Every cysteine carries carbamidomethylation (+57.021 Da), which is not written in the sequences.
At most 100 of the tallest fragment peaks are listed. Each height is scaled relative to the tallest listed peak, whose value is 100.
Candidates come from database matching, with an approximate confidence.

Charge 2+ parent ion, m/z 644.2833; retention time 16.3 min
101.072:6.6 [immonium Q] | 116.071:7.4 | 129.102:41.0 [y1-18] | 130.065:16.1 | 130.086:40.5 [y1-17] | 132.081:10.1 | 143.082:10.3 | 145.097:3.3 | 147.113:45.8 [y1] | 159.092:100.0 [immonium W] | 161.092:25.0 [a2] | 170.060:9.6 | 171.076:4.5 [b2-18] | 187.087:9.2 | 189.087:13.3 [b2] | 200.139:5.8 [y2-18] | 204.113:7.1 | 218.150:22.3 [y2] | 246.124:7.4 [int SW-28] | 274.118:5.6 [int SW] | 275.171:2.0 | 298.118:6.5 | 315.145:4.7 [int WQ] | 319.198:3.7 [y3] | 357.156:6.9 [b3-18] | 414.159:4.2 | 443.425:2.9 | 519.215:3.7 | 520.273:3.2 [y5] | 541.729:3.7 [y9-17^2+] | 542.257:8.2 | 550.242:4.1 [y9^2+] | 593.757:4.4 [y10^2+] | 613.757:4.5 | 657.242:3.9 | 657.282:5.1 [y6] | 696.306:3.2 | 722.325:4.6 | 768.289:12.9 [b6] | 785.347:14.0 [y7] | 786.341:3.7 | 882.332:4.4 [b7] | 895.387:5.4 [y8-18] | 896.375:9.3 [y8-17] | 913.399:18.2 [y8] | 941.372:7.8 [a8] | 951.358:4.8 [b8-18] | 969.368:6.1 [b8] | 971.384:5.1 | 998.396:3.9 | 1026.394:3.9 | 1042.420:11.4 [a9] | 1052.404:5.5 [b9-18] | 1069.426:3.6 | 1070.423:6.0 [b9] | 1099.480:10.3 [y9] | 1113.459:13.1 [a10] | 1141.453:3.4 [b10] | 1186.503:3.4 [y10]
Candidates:
1. TSWQQDNSTAK with a sodium ion in place of a proton (+21.982 Da); the site is not settled (confidence 0.90)
Measured neutral mass: 1286.552 Da

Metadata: enzyme=trypsin. Tandem mass spectra were obtained on Q Exactive.